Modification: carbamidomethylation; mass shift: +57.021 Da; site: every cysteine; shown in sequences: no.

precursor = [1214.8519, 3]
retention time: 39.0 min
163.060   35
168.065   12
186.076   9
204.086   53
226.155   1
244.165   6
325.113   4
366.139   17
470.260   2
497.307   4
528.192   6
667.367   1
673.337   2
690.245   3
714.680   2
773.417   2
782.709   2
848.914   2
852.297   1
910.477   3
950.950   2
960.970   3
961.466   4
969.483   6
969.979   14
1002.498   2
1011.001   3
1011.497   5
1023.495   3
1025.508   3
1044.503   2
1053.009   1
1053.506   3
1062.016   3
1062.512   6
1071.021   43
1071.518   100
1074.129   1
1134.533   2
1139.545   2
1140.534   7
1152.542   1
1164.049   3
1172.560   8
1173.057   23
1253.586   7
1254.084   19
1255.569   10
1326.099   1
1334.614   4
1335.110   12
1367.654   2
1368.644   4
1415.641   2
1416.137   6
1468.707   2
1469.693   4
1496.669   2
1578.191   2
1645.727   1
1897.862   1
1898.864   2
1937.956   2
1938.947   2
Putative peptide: LEN(HexNAc2Hex8)LTLDDNHFEGPVPK as its M+2 isotope
Confidence: highly likely
Formula: C150H238N24O79 | Share of listed intensity explained: 74% | Bonds covered: 7 of 16 | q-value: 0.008 | Precursor neutral mass: 3641.534 Da (M+2 peak)
Peak assignments: 244.17 (y2), 497.31 (y5), 773.42 (y7), 910.48 (y8), 1139.55 (y10), 1367.65 (y12), 1468.71 (y13), 470.26 (b4), 226.16 (y2-H2O), 667.37 (b6-NH3), 168.07 (HexNAc-2H2O oxonium), 186.08 (HexNAc-H2O oxonium), 204.09 (HexNAc oxonium), 366.14 (HexHexNAc oxonium), 528.19 (Hex2HexNAc oxonium), 969.48 (Y0^2), 1071.02 (Y1^2), 1172.56 (Y2^2), 1253.59 (Y3^2), 1334.61 (Y4^2), 1415.64 (Y5^2), 1937.96 (Y0), 969.98 (Y0^2 iso1), 1071.52 (Y1^2 iso1), 1173.06 (Y2^2 iso1), 1254.08 (Y3^2 iso1), 1335.11 (Y4^2 iso1), 1416.14 (Y5^2 iso1), 1938.95 (Y0 iso1)

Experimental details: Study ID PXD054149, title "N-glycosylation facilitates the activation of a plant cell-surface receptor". The sample was sourced from Arabidopsis thaliana. The study investigates how N-glycosylation of the plant receptor kinase MIK2 promotes recognition of SCOOP peptides and co-receptor BAK1 binding. MIK2-HA was immunopurified from transgenic Arabidopsis seedlings and its N-glycosylation sites were mapped by LC-MS/MS; a single run is provided. Conditions of this sample: material: seedlings, MIK2-HA gel band; genotype: 35S::MIK2-HA overexpression; time: 2 weeks; medium: 1/2 MS plates; extract: anti-HA immunoprecipitation, in-gel trypsin digest. Cleavage enzyme: trypsin. Instrument and fragmentation method: Orbitrap Fusion Lumos, HCD.